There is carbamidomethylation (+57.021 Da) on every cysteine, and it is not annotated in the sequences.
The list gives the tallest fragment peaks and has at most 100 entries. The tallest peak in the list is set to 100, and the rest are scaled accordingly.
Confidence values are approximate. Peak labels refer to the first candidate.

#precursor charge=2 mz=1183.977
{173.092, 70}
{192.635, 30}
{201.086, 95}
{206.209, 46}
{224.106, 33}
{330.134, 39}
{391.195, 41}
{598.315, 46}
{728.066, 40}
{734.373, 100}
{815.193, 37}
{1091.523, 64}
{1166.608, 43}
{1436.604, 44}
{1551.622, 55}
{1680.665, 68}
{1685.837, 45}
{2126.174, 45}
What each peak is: a2 (173.092), b2 (201.086), b3 (330.134), y3 (391.195), y6 (734.373), y9 (1091.523), y12 (1436.604), y13 (1551.622), y14 (1680.665)
Proposed peptide: AEEDLEEDDDDELDETLSER
Confidence: good
PTMs: none
Formula: C93H143N23O49
Calculated mass: 2365.9405 Da
Intensity explained: 61%
Bond coverage: 8 of 19
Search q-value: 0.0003
Taxon: Rattus norvegicus
Measured neutral mass: 2365.939 Da
Stretches of unproven order: A1-E2, D4-E6, E12-D14, E15-L17, S18-R20

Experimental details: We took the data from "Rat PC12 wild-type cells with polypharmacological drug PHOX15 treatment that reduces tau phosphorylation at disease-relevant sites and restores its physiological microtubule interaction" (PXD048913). The sample comes from Rattus norvegicus. The protease used was trypsin. Acquisition was done on Q Exactive.